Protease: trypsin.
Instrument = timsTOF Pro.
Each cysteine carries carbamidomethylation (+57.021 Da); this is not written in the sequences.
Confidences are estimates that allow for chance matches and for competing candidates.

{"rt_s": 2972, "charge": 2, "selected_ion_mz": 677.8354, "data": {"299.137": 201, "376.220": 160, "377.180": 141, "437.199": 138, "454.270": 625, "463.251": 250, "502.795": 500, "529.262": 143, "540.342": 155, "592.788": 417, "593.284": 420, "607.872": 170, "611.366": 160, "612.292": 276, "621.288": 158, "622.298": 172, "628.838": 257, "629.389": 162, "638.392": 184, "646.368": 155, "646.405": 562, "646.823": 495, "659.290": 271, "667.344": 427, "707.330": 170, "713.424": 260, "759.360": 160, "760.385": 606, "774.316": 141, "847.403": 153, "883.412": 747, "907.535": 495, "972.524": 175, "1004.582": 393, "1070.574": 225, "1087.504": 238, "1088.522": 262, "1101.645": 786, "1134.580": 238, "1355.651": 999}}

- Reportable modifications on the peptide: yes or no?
  No, none to report.

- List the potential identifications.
  1. IGPGFTDGFSTQK	secure, 99%

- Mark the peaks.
  376.22 y3
463.25 y4
667.34 y6
883.41 y8
1087.50 y10
592.79 y11^2
621.29 y12^2
593.28 y5-17
612.29 y12-18^2

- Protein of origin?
  glutamate carboxypeptidase II (A0A8C7TW42, Oncorhynchus mykiss), residues 408 to 420; it is shared, with other genes numbering 7.

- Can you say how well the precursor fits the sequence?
  Expected m/z 677.8355; deviation -0.2 ppm.